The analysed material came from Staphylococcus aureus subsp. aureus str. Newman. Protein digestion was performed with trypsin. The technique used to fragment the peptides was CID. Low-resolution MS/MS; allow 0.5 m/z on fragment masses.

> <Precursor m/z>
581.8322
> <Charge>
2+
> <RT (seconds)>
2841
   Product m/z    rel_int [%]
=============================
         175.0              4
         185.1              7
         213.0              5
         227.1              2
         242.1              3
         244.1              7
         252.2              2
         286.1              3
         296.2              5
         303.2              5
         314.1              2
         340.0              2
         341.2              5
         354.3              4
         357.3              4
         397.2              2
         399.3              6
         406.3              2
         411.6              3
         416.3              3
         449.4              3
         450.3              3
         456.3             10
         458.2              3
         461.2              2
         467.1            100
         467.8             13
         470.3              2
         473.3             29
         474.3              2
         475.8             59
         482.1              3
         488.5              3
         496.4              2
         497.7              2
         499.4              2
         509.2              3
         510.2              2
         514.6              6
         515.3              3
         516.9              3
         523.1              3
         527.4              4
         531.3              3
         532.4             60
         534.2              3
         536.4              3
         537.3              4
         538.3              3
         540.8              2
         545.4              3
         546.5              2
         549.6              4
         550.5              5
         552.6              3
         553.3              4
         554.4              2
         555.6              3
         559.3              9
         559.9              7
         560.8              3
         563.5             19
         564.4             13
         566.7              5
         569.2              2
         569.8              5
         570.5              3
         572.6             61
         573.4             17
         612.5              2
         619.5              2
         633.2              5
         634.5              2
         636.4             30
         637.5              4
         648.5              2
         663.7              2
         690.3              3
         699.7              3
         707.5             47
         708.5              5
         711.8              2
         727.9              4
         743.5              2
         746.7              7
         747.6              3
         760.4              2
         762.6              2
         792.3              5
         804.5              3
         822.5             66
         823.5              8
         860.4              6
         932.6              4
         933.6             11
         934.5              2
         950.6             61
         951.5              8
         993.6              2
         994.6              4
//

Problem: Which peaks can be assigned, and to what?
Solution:
185.1	a2
303.2	y2
341.2	b3
399.3	y3-NH3
416.3	y3
456.3	b4
473.3	y4
474.3	y4 iso1
475.8	y8²⁺
527.4	b5
532.4	y9²⁺
572.6	precursor-H2O²⁺
636.4	y5
637.5	y5 iso1
690.3	b6
707.5	y6
708.5	y6 iso1
804.5	y7-H2O
822.5	y7
823.5	y7 iso1
860.4	b8
932.6	y8-H2O
933.6	y8-NH3
934.5	y8-NH3 iso1
950.6	y8
951.5	y8 iso1

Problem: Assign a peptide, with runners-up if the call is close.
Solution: VLQDAYGLKR
Match confidence: 99%